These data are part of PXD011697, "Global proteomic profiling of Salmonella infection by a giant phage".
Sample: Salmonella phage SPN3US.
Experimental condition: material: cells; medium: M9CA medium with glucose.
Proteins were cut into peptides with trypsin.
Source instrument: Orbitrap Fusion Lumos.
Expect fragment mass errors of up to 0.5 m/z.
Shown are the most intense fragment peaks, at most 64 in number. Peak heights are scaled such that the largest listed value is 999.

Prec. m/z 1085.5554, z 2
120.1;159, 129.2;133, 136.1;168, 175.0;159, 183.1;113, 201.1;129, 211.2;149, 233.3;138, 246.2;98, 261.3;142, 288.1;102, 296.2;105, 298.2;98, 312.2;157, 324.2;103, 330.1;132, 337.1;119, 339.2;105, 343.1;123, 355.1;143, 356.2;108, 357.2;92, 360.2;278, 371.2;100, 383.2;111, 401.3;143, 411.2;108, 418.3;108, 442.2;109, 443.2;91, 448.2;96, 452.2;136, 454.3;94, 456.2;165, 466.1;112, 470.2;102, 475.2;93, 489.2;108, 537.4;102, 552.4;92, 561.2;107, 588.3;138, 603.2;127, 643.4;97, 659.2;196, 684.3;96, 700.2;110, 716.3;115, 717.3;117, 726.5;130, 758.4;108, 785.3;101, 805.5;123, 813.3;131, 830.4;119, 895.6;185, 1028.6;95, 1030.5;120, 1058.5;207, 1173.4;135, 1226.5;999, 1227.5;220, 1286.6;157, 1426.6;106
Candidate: LSEAC(cam)PLILDYHVALDNAR 0.99
Elemental formula: C95H152N26O30S; Calculated mass: 2169.0888 Da; Intensity explained: 34%; Bond coverage: 15 of 18; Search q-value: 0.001; Precursor neutral mass: 2169.096 Da; Termini: one end was not made by the enzyme; Order taken from the database: L1-S2, P6-I8
Marked peaks: y3 = 360.2, y9 = 1058.5, y6 = 659.2, y8 = 895.6, imm(Y) = 136.1, y1 = 175.0, b3-H2O = 312.2, y11 = 1286.6, b4 = 401.3, y5 = 588.3, y10 = 1173.4, b3 = 330.1, b2 = 201.1, y3-NH3 = 343.1, y14^2 = 805.5, b2-H2O = 183.1, b4-H2O = 383.2, y7 = 758.4, b5 = 561.2, y2 = 246.2, y4 = 475.2